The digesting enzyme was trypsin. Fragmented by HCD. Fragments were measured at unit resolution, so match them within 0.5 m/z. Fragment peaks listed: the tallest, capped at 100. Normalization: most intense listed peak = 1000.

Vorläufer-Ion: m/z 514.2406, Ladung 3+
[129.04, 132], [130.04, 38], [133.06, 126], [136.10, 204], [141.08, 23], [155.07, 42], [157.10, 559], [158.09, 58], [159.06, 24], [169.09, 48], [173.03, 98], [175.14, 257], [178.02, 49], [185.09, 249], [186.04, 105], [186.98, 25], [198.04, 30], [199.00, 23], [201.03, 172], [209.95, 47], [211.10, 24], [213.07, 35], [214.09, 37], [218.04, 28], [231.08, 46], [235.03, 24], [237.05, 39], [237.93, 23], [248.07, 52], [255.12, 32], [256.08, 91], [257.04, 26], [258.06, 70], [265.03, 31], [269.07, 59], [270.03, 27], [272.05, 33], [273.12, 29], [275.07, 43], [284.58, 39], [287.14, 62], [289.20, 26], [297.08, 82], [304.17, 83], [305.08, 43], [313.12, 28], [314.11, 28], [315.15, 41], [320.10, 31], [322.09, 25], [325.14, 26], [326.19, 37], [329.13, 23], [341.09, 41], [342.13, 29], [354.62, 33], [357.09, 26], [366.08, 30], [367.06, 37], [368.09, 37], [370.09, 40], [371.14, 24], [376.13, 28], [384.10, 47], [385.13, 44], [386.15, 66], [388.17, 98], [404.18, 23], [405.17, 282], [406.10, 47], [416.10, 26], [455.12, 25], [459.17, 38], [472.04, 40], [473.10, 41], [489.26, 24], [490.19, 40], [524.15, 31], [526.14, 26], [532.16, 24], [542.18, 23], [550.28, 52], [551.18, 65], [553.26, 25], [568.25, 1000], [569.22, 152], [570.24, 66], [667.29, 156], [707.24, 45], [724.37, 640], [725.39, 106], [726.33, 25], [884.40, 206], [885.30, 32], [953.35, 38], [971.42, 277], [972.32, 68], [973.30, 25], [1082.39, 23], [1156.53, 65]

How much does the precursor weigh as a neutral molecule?
From (m/z − 1.00728) × 3 we get 1539.700 Da.

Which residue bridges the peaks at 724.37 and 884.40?
Taking the difference yields 160.03, in agreement with cysteine (C) with carbamidomethylation, residue mass 160.03.

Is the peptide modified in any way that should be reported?
Yes. Mods: carbamidomethylation on C8.

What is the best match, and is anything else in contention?
#1 ALAEGQSC[+57.0215]GVYTER | confident

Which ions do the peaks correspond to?
175.14,y1
304.17,y2
405.17,y3
568.25,y4
667.29,y5
724.37,y6
884.40,y7
971.42,y8
1156.53,y10
185.09,b2
256.08,b3
287.14,y2-NH3
388.17,y3-NH3
551.18,y4-NH3
553.26,b6-NH3
157.10,a2 or y1-H2O
136.10,immonium Y
406.10,y3 iso1
569.22,y4 iso1
725.39,y6 iso1
885.30,y7 iso1
972.32,y8 iso1

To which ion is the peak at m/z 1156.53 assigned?
Assignment for m/z 1156.53: y10, i.e. the last 10 residues (GQSCGVYTER), charge 1+.

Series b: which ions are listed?
b2 and b3.

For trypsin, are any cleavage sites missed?
Missed sites: 0.

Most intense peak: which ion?
The identity of the m/z 568.25 peak is y4: the last 4 residues (YTER), charge 1+.